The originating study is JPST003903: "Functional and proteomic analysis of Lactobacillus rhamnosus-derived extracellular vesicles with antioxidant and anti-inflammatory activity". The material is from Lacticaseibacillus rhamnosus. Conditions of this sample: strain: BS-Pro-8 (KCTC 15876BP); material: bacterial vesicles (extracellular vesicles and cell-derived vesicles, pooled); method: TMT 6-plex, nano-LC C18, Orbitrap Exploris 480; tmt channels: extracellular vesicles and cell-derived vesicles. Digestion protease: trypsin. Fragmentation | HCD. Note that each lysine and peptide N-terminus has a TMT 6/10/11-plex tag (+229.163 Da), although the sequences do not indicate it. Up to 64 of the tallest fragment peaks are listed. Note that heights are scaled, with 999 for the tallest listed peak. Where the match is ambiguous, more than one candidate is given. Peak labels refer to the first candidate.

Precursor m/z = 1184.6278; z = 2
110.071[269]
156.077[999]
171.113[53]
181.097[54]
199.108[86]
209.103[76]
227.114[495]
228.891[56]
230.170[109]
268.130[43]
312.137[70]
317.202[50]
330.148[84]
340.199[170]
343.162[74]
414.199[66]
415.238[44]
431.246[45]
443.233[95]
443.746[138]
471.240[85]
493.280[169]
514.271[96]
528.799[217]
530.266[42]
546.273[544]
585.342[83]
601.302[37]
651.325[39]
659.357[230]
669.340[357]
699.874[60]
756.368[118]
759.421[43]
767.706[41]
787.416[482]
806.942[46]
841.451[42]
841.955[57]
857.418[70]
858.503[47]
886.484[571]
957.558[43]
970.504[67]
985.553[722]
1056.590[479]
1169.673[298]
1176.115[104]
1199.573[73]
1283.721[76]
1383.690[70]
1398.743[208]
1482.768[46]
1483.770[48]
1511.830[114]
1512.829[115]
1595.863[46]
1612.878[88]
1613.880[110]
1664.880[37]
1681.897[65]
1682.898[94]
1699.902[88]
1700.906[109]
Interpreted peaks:
156.077 y1
985.553 b7
886.484 b6
546.273 b3
227.114 y2
787.416 b5
1056.590 b8
669.340 y6
1169.673 b9
110.071 imm(H)
659.357 b4
1398.743 b11
340.199 y3
756.368 y7
1512.829 b12 isotope
1511.830 b12
1613.880 b13 isotope
230.170 tag ion
1700.906 b14 isotope
1176.115 precursor-NH3 2+
514.271 int PTMLA
443.233 int PTML
1682.898 b14-H2O isotope
1612.878 b13
1699.902 b14
199.108 int PT
471.240 y4
330.148 int PTM
209.103 y2-H2O
1283.721 b10
343.162 int NDI
1199.573 y11
1383.690 y13
312.137 int PTM-H2O
857.418 y8
970.504 y9
414.199 int AIND
1681.897 b14-H2O
181.097 int PT-H2O
171.113 int VA
317.202 b1
1483.770 y14 isotope
1595.863 b13-NH3
1482.768 y14
431.246 b2
759.421 a5
957.558 a7
651.325 y6-H2O
Potential peptides:
1. SNDIQVVAINDLTSPTMLAH (confidence 99%)
Formula: C99[13C]4H171N26[15N]O34S
Calculated mass: 2367.2307 Da
Precursor mass error: +4.4 ppm
Protein's organism: Lacticaseibacillus rhamnosus
Measured neutral mass: 2367.241 Da
Specificity: one end was not made by the enzyme
Order not fixed by the main ion series: P15-T16